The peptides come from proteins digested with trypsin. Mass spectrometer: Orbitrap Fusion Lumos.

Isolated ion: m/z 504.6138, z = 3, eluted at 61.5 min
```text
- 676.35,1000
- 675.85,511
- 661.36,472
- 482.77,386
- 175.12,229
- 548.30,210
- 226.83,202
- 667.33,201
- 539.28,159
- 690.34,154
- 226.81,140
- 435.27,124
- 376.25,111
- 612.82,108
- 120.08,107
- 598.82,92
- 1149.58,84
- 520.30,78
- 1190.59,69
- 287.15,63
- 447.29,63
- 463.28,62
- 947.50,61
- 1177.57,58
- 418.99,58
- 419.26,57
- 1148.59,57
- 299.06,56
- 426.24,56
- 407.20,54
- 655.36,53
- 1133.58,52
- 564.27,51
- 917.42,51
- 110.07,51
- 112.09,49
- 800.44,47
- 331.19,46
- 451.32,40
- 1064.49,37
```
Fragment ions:
175.12 y1 +R
435.27 y3 +FL
661.36 y5 +PE
331.19 y5^2+
482.77 y7^2+ +FR
419.26 b2 +[+304.2071]-GG
548.30 b3 +Q[+0.9840]
426.24 b5^2+ +FR
539.28 b7^2+ +PE
612.82 b8^2+ +F
800.44 y6-NH3
947.50 y7-NH3
1133.58 y9-NH3
520.30 a3
112.09 R-NH3 immonium
120.08 F immonium
Assignment: [+304.2071]-GGQ[+0.9840]FRPEFLR
Assignment confidence: confident, 99%
Modified residues: a TMTpro tag on the N-terminus and deamidation on Q3 | Chemical formula: C63[13C]7H107N17[15N]2O18 | Monoisotopic mass: 1510.8217 Da | Precursor mass error: -1.4 ppm | Intensity explained: 40% | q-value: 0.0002 | Stretches of unproven order: G1-G2, F4-R5, P6-E7